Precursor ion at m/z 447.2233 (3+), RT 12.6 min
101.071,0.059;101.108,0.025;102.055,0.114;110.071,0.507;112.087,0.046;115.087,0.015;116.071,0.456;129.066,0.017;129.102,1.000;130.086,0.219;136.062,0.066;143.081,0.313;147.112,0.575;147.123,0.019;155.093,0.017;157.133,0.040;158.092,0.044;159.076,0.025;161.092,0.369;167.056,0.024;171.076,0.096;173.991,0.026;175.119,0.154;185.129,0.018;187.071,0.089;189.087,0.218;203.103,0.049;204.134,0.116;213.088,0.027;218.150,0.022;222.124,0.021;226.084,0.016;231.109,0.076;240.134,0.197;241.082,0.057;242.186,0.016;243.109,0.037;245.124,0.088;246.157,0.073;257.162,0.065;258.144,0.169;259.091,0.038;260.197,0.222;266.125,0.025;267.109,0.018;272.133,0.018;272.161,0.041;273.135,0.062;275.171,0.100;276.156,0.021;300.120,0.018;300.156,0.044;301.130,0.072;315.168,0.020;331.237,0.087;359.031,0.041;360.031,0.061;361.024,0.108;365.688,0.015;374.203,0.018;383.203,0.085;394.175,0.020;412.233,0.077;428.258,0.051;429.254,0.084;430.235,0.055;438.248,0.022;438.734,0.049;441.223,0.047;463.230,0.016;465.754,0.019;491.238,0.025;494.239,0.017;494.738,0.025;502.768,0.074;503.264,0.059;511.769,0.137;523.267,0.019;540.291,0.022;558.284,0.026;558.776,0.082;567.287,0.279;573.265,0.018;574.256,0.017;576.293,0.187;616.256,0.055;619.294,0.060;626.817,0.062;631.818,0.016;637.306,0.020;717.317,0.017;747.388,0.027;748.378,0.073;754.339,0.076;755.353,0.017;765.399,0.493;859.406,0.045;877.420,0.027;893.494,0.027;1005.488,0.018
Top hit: STEEKPQQHQK
Confidence: 99%
PTMs: none
Elemental formula: C55H90N18O21
Calculated monoisotopic mass: 1338.6528 Da
Explained intensity: 59%
Bonds covered: 9 of 10
Protein: m-AAA protease-interacting protein 1, mitochondrial (MAIP1, Q8WWC4)
Organism: Homo sapiens
Measured neutral mass: 1338.648 Da
Order not fixed by the main ion series: P6-Q7
Labelled peaks:
129.102 → y1-18
147.112 → y1
110.071 → Imm-H
765.399 → y6
161.092 → a2
567.287 → y9-18^2
130.086 → y1-17
189.087 → b2
576.293 → y9^2
258.144 → y2-17
511.769 → y8^2
102.055 → Imm-E
275.171 → y2
171.076 → b2-18
383.203 → y6^2
412.233 → y3
502.768 → y8-18^2
748.378 → y6-17
257.162 → y2-18
626.817 → y10^2
619.294 → PQQHQ internal
503.264 → y8-17^2
101.071 → Imm-Q
241.082 → EE-18 internal
438.734 → y7-17^2
441.223 → p-18^3
259.091 → EE internal
893.494 → y7
101.108 → Imm-K
491.238 → PQQH internal
266.125 → QH internal
540.291 → y4
523.267 → y4-17
300.120 → b3-18

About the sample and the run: The origin of the sample is Homo sapiens. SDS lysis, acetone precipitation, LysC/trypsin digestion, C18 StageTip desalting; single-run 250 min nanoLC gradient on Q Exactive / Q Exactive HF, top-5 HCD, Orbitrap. Sample conditions: material: cell line; strain: TYKNUCP. Fragmentation | HCD.